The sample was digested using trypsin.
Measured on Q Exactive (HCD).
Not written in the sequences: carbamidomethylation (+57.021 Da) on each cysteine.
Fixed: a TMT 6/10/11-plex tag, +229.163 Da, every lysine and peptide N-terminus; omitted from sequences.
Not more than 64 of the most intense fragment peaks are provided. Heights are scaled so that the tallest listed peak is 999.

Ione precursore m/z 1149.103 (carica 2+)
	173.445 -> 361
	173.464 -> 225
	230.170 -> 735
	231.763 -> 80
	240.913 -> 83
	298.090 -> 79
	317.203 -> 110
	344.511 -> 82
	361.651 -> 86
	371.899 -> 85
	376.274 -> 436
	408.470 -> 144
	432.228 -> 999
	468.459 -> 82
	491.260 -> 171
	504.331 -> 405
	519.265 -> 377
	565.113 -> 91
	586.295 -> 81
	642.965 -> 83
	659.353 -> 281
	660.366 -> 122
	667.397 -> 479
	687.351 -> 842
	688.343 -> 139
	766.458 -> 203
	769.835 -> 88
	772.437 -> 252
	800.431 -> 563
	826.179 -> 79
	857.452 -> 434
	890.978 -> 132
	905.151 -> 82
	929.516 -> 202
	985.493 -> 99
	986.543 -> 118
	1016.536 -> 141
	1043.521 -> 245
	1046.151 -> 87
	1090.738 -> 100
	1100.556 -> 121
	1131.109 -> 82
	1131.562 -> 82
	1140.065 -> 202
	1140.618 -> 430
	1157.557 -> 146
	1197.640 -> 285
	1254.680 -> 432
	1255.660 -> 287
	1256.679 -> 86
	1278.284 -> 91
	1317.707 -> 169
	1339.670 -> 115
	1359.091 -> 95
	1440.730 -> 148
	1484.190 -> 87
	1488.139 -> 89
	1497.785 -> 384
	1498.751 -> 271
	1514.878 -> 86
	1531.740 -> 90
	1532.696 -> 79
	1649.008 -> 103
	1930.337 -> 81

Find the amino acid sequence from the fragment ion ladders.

The precursor sits at m/z 1149.103 with charge 2+, so the neutral mass is 2296.191 Da.

The y ladder begins at 19.018 (water plus a proton) and is read from the C-terminus:
y1 376.274: +357.256 = K(+229.16)
y2 504.331: +128.057 = Q
y3 667.397: +163.066 = Y
y4 766.458: +99.061 = V
y5 929.516: +163.058 = Y
y6 986.543: +57.027 = G
y8 1140.618: +154.075 = a gap that fits G + P (order open)
y9 1197.640: +57.022 = G
y10 1254.680: +57.040 = G
y12 1497.785: +243.105 = a gap that fits D + Q, or E + N, or G + W (order open)
Difference between MH+ and the last y ion: 799.41 = an open gap

b fragments, read from the N-terminus, starting with one proton (1.007):
b1 317.203: +316.196 = S with the terminal +229.16
b2 432.228: +115.025 = D
b3 519.265: +87.037 = S
b5 687.351: +168.086 = a gap that fits A + P (order open)
b6 800.431: +113.080 = L/I
b7 857.452: +57.021 = G
b8 1043.521: +186.069 = W
b9 1100.556: +57.035 = G
b 1531.740: +431.184 = an open gap

These singly charged ions give only part of the sequence: SDS[168.086]LGWGG[154.075]GYVYQK. Read L as L or I.

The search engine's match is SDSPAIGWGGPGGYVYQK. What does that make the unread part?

The gap of 168.086 is PA, calculated 168.090.
The gap of 154.075 is PG, calculated 154.074.
Calculated mass 2296.189 Da; observed 2296.191 Da.

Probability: 99%
Peak identities: y1+ at 376.27, y2+ at 504.33, y3+ at 667.40, y4+ at 766.46, y5+ at 929.52, y6+ at 986.54, y8+ at 1140.62, y9+ at 1197.64, y10+ at 1254.68, y11+ at 1440.73, y12+ at 1497.79, b1+ at 317.20, b2+ at 432.23, b3+ at 519.27, b5+ at 687.35, b6+ at 800.43, b7+ at 857.45, b8+ at 1043.52, b9+ at 1100.56, b10+ at 1157.56, b14+ at 1531.74, a3+ at 491.26, a5+ at 659.35, a6+ at 772.44, whole tag at 230.17